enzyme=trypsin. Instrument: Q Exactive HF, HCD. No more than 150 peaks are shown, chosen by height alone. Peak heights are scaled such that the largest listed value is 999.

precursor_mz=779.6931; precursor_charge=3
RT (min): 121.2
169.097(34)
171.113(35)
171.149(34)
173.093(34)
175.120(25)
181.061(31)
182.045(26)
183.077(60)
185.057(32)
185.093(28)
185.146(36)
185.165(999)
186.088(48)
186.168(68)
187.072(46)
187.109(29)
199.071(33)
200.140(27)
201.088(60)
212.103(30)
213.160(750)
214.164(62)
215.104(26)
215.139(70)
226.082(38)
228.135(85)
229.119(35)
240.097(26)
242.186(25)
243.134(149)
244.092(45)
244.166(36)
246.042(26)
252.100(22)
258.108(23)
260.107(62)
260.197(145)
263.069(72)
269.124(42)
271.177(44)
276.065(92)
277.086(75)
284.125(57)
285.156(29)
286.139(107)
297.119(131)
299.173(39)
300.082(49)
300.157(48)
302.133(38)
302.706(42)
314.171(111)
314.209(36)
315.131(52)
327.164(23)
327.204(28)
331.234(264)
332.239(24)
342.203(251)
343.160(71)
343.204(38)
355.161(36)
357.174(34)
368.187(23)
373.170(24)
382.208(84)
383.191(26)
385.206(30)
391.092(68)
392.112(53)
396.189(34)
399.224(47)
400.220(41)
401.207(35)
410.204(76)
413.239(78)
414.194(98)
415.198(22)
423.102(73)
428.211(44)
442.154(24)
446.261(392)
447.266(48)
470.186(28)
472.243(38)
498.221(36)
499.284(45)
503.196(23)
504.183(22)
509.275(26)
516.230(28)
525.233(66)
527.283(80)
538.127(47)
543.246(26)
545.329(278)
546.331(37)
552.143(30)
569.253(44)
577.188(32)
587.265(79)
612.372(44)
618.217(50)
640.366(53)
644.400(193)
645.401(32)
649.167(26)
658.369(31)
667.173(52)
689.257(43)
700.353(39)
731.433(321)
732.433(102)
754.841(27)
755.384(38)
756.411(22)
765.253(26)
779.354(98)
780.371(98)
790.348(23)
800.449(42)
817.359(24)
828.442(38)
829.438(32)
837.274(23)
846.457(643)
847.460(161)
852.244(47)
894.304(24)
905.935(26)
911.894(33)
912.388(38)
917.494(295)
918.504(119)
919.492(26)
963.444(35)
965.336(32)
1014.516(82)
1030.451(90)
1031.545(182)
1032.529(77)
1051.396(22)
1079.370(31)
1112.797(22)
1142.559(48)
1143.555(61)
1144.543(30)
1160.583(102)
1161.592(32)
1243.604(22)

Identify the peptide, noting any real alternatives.
#1 VLEAGGLDC(+57.02)DM(+15.99)ENAN(+0.98)SVVDALK (0.99)

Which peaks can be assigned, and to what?
  260.197 y2
  331.234 y3
  446.261 y4
  545.329 y5
  644.400 y6
  731.433 y7
  846.457 y8
  917.494 y9
  1031.545 y10
  1160.583 y11
  213.160 b2
  342.203 b3
  413.239 b4
  527.283 b6
  640.366 b7
  1030.451 b10
  242.186 y2-H2O
  828.442 y8-H2O
  1014.516 y10-NH3
  1142.559 y11-H2O
  1143.555 y11-NH3
  509.275 b6-H2O
  185.165 a2
  314.209 a3
  499.284 a6
  612.372 a7
  169.097 internal SV-H2O
  171.113 internal GL
  173.093 internal EA-CO
  183.077 internal EA-H2O
  186.088 internal NA
  187.072 internal AN(+0.98)
  187.109 internal SV
  201.088 internal EA
  215.104 internal VD
  215.139 internal LE-CO
  226.082 internal EN-H2O
  228.135 internal GGL
  229.119 internal LD
  240.097 internal EAG-H2O
  243.134 internal LE
  244.092 internal EN
  258.108 internal EAG
  263.069 internal DM(+15.99)
  276.065 internal DC(+57.02)
  277.086 internal M(+15.99)E
  284.125 internal N(+0.98)SV-H2O
  286.139 internal GLD
  297.119 internal ENA-H2O
  299.173 internal AGGL
  300.157 internal DAL
  302.133 internal N(+0.98)SV
  314.171 internal LEA
  315.131 internal ENA
  343.160 internal GGLD
  373.170 internal AN(+0.98)SV
  385.206 internal VVDA
  391.092 internal DC(+57.02)D
  392.112 internal DM(+15.99)E
  399.224 internal VDAL
  423.102 internal C(+57.02)DM(+15.99)
  538.127 internal DC(+57.02)DM(+15.99)
  552.143 internal C(+57.02)DM(+15.99)E
  186.168 a2 iso1
  214.164 b2 iso1
  332.239 y3 iso1
  343.204 b3 iso1
  447.266 y4 iso1
  546.331 y5 iso1
  645.401 y6 iso1
  732.433 y7 iso1
  829.438 y8-H2O iso1
  847.460 y8 iso1
  918.504 y9 iso1
  1161.592 y11 iso1